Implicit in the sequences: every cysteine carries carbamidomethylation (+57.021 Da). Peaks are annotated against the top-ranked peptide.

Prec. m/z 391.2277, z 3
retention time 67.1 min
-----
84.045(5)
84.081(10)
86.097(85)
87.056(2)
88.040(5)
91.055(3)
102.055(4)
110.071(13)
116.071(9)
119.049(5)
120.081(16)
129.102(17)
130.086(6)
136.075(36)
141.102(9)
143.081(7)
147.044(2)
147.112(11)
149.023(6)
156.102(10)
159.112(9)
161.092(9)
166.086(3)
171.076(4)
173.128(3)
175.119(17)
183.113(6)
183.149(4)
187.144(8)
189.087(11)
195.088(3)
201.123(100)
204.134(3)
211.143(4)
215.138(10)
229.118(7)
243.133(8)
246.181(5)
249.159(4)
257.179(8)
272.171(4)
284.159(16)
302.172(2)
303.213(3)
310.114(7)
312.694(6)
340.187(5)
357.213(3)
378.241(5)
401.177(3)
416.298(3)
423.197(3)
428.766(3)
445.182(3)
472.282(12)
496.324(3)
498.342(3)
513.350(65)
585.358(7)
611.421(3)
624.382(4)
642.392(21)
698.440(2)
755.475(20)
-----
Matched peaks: y1 +R = 175.12 | y2 +K = 303.21 | y3 +L = 416.30 | y4 +P = 513.35 | y4++ = 257.18 | y5 +E = 642.39 | y6 +L = 755.48 | y6++ = 378.24 | y7++ +T = 428.77 | y8++ +S = 472.28 | b2 +DI = 229.12 | y4-NH3 = 496.32 | y5-H2O = 624.38 | y5-H2O++ = 312.69 | a1 = 88.04 | a2 = 201.12 | internal ST-CO = 161.09 | internal ST-H2O = 171.08 | internal PL-CO = 183.15 | internal TL-CO = 187.14 | internal ST = 189.09 | internal PL = 211.14 | internal TL = 215.14 | internal LE = 243.13 | internal IST-H2O = 284.16 | internal IST = 302.17 | internal LEP = 340.19 | Imm-E-H2O = 84.05 | Imm-K-NH3 = 84.08 | Imm-L/I = 86.10 | Imm-E = 102.06
ID: DISTLEPLKR
Posterior probability: 99%
Mods: none
Chemical formula: C51H90N14O17
Monoisotopic mass: 1170.6608 Da
Share of listed intensity explained: 67%
Bonds covered: 8 of 9
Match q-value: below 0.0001
Protein match: Acidic leucine-rich nuclear phosphoprotein 32 family member B (Anp32b, Q9EST5)
Protein's organism: Mus musculus
Neutral mass: 1170.661 Da
Order not fixed by the main ion series: D1-I2

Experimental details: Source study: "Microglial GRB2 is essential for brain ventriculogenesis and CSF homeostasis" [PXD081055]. Taxonomy: Mus musculus. Sample conditions: material: whole brain; genotype: microglia-specific Grb2 knockout (Cx3cr1-Cre Grb2 fl/fl); health: hydrocephalus. Digestion was done with trypsin. Acquisition: HCD on Q Exactive Plus.